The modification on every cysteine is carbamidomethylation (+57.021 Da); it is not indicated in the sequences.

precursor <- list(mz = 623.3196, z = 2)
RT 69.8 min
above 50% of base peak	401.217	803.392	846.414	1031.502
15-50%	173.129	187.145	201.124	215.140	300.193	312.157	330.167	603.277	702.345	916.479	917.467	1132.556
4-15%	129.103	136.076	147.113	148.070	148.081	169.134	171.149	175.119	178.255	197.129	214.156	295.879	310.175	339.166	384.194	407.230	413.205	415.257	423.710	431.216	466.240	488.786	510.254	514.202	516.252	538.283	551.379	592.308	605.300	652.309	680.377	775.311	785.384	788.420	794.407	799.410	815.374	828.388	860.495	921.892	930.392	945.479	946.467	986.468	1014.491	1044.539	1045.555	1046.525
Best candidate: LTDITVSDPER
Certainty: 99%
PTMs: none; Molecular formula: C52H88N14O21; Calculated monoisotopic mass: 1244.6248 Da; Bond coverage: 8 of 10; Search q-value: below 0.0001; Source protein: U6 snRNA-associated Sm-like protein LSm2 (gut-2, P92022); Protein's organism: Caenorhabditis elegans; Precursor neutral mass: 1244.625 Da
Assigned peaks: int. TV-CO = 173.129 | y1 = 175.119 | a2 = 187.145 | b2-H2O = 197.129 | int. TV = 201.124 | b2 = 215.140 | b3-H2O = 312.157 | b3 = 330.167 | y3-NH3 = 384.194 | y3 = 401.217 | int. TDIT = 431.216 | y9++ = 516.252 | y5 = 603.277 | y6 = 702.345 | y7-H2O = 785.384 | y7 = 803.392 | y8 = 916.479 | y9 = 1031.502 | y10 = 1132.556

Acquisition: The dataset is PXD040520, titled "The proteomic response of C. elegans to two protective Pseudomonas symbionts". In terms of species, the sample is from Caenorhabditis elegans. The sample: material: whole body; genotype: wild type; treatment: Escherichia coli OP50 (control); time: 12 h post L4 (young adult); medium: peptone-free medium plates. Digestion of the proteins employed trypsin. MS instrument: Orbitrap Fusion Lumos | fragmentation: HCD.